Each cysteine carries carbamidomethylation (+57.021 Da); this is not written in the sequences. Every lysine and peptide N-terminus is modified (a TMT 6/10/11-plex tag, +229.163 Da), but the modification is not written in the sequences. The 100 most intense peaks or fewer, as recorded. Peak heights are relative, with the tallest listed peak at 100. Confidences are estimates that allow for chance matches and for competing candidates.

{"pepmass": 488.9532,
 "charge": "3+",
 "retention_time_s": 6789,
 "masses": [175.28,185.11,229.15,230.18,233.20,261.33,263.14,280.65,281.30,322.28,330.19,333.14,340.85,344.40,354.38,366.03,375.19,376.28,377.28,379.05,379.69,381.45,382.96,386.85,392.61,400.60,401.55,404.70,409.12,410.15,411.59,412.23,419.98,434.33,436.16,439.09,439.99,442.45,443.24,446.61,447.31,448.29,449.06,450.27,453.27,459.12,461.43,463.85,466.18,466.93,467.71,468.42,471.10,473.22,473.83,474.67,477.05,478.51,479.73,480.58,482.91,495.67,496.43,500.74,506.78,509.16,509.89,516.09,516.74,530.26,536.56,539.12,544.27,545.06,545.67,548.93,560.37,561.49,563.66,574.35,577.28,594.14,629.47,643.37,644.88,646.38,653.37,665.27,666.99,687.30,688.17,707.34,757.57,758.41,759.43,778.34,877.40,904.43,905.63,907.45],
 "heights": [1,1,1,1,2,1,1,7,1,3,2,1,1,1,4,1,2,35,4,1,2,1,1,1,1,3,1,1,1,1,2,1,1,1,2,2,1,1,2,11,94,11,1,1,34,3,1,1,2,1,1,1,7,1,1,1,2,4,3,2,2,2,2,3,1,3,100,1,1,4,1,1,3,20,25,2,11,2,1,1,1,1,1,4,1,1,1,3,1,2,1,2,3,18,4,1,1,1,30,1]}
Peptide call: DNALDFIAK
How sure: very high
PTMs: only the fixed ones
Chemical formula: C61[13C]8H111N13[15N]2O19
Theoretical neutral mass: 1463.8390 Da
Bond coverage: 6 of 8
Protein match: DNA-directed RNA polymerase subunit beta (PAPYR_7509, A0ABQ8UHD9)
Protein positions: 314-322
Organism: Paratrimastix pyriformis
Precursor neutral mass: 1463.838 Da
Assigned peaks: 280.65: y3++ | 322.28: b4++ | 354.38: y4++ | 376.28: y1 | 377.28: y1 isotope | 379.69: b5++ | 447.31: y2 | 448.29: y2 isotope | 453.27: b6++ | 500.74: b7-H2O++ | 509.89: b7++ | 530.26: b3 | 545.67: b8++ | 560.37: y3 | 561.49: y3 isotope | 643.37: b4 | 758.41: b5 | 759.43: b5 isotope | 905.63: b6

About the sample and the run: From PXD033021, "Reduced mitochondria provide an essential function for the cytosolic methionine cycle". Source species: Paratrimastix pyriformis. Sample conditions: material: cells; tmt channels: differential centrifugation subcellular fractions (LOPIT). Digestion enzyme: trypsin. Mass spectrometer Orbitrap Fusion, fragmentation CID. Fragment m/z values are accurate only to about 0.5.